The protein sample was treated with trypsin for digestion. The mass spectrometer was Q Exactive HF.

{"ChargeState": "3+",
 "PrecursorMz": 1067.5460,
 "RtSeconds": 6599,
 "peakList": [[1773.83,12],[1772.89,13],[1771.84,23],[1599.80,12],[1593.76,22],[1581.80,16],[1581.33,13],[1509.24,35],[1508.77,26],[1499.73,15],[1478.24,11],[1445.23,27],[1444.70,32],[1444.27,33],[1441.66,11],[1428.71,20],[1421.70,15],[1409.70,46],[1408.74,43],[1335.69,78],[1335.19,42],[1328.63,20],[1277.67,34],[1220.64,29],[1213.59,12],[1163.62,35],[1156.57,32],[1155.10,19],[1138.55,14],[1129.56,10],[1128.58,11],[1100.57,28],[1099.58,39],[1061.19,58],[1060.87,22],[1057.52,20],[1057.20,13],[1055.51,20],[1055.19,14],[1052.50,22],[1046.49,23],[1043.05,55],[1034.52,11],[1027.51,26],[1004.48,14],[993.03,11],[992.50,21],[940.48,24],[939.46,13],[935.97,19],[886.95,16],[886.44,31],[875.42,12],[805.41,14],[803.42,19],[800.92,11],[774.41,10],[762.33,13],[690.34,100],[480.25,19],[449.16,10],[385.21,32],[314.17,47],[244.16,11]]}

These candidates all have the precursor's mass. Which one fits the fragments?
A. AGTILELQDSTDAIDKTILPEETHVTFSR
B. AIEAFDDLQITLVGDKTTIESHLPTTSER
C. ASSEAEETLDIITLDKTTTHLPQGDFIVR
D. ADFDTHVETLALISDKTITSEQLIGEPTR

The answer is B.

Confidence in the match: 0.99
Identified fragments:
314.17 → b3
385.21 → b4
690.34 → y6
762.33 → b7
803.42 → y7
875.42 → b8
886.44 → y16^2
935.97 → y17^2
940.48 → y8
992.50 → y18^2
1027.51 → y9
1034.52 → y19-NH3^2
1043.05 → y19^2
1099.58 → y20^2
1138.55 → y10-H2O
1155.10 → y21-NH3^2
1156.57 → y10
1163.62 → y21^2
1277.67 → y23^2
1335.19 → y24^2
1335.69 → y24^2 13C
1408.74 → y25^2
1499.73 → y27-H2O^2
1508.77 → y27^2
1581.80 → y14-H2O
1599.80 → y14